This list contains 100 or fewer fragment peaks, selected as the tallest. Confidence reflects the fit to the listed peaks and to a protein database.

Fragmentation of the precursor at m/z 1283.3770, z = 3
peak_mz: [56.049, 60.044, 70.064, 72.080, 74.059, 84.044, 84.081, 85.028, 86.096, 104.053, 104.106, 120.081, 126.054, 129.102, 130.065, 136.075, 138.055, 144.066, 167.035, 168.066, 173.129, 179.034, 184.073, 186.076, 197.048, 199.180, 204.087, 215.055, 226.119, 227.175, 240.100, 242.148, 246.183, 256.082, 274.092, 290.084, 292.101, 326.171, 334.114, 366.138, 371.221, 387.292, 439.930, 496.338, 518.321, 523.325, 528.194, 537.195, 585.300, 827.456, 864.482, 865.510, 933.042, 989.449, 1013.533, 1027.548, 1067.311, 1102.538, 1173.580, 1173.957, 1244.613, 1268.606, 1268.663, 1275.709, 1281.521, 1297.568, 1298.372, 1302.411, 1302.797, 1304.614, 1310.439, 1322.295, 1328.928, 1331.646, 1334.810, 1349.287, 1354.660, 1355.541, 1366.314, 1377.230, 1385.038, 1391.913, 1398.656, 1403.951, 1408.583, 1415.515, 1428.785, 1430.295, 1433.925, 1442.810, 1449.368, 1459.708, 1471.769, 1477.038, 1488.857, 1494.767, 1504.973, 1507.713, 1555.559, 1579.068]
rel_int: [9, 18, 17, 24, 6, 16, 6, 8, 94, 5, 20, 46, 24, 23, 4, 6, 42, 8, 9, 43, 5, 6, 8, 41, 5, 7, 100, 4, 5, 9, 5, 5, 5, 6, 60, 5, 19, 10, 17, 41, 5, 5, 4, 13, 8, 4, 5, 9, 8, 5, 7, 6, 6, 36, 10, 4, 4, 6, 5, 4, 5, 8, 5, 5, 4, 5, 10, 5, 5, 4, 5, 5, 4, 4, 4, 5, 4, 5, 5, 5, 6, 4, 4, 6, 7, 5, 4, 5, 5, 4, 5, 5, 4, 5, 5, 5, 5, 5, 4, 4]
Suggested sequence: VILGTDDLWPLLLAFTIIPAILQSAALPFC[+57.0215]PESPR (very likely, 90%)
PTMs: carbamidomethylation on C30 | Calculated monoisotopic mass: 3847.0998 Da | Backbone bonds with an ion: 9 of 34 | Source protein: Solute carrier family 2, facilitated glucose transporter member 3 (SLC2A3, A0A9L0RYT5) | Protein positions: 192-226 | Neutral mass: 3847.109 Da
Fragment ions: 585.300 (y5), 989.449 (y8), 1102.538 (y9), 1173.580 (y10), 1244.613 (y11), 1331.646 (y12), 1459.708 (y13), 827.456 (b8), 1013.533 (b9), 523.325 (internal PAILQ), 60.044 (imm(S)), 70.064 (imm(P)), 72.080 (imm(V)), 74.059 (imm(T)), 84.044 (imm(E-H2O)), 86.096 (imm(L/I)), 120.081 (imm(F))

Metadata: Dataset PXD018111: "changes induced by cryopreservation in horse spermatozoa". Sample species: Equus caballus. Conditions of this sample: material: spermatozoa; method: UHPLC-Q-TOF MS/MS, positive mode. Proteolysis: trypsin. The data were collected using CID fragmentation.